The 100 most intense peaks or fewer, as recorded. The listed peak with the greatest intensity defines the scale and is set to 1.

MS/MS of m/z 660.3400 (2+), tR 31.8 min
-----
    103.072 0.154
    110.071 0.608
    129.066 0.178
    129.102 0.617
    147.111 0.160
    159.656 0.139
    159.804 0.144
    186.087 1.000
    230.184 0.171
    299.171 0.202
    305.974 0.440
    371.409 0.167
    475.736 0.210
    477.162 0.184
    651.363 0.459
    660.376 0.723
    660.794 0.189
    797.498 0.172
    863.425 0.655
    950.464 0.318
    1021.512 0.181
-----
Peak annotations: 651.363: y7, 863.425: y9 +PD, 950.464: y10 +S, 475.736: y10²⁺, 1021.512: y11 +A, 186.087: b2 +GQ, 299.171: b3 +L
Shortlist:
1) GQLASPDAPGPGPR, probability 0.90
Modifications: none | Chemical formula: C56H90N18O19 | Calculated mass: 1318.6630 Da | Intensity explained: 43% | Cleavages seen: 5 of 13 | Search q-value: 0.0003 | Taxon: Homo sapiens | Precursor neutral mass: 1318.665 Da

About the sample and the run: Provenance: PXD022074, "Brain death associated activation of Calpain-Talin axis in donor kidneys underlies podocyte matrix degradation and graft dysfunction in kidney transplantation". Organism of origin: Homo sapiens. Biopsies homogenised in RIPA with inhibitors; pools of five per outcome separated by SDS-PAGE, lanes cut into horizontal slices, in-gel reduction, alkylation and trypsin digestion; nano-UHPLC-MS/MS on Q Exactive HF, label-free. Sample details: run type: fraction series; material: kidney cortex biopsy, pooled; fraction: gel slice 07. The peptides result from digestion with trypsin. Instrument used: Q Exactive HF.